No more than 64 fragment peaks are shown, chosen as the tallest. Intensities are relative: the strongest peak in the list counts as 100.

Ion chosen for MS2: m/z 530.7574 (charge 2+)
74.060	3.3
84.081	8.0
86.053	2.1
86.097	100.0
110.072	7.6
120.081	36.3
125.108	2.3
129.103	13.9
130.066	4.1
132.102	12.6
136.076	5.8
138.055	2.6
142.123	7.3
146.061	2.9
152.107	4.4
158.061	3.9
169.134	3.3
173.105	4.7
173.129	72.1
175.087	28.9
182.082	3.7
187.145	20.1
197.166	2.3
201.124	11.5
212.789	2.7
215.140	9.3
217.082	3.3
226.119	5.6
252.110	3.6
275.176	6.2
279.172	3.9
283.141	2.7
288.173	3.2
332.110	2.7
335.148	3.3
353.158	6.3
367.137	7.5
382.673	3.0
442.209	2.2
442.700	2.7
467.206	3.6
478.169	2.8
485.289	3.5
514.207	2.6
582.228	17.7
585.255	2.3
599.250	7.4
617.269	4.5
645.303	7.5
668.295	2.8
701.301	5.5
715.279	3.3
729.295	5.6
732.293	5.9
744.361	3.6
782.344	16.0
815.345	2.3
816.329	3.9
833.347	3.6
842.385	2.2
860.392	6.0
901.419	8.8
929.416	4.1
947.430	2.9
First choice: SLSQHNDFL
Match confidence: highly likely
Molecular formula: C46H69N13O16; Mass error: +1.6 ppm; Intensity explained: 56%; Bond coverage: 4 of 8; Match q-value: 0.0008; Protein: YEATS domain-containing protein 2 (YEATS2, Q9ULM3); Position in protein: 142-150; Species: Homo sapiens; Residues the ladder does not order: S1-L2, S3-Q4, H5-D7
Matched peaks: immonium L/I 86.097 | immonium H 110.072 | immonium F 120.081 | y(1)+ 132.102 | a(2)+ 173.129 | b(2)+ 201.124 | int. HN 252.110 | y(2)+ 279.172 | int. SQH-H2O 335.148 | int. SQH 353.158 | int. HND 367.137 | b(7)-H2O++ 382.673 | int. HNDF 514.207 | y(5)+ 645.303 | b(7)+ 782.344 | y(7)-H2O+ 842.385 | y(7)+ 860.392 | a(8)+ 901.419 | b(8)+ 929.416

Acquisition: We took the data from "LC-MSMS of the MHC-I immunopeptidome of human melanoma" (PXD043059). The sample was obtained from Homo sapiens. Sample details: extract: MHC class I immunoprecipitated peptides. These peptides were analyzed without prior protease digestion. For these measurements the instrument was orbitrap.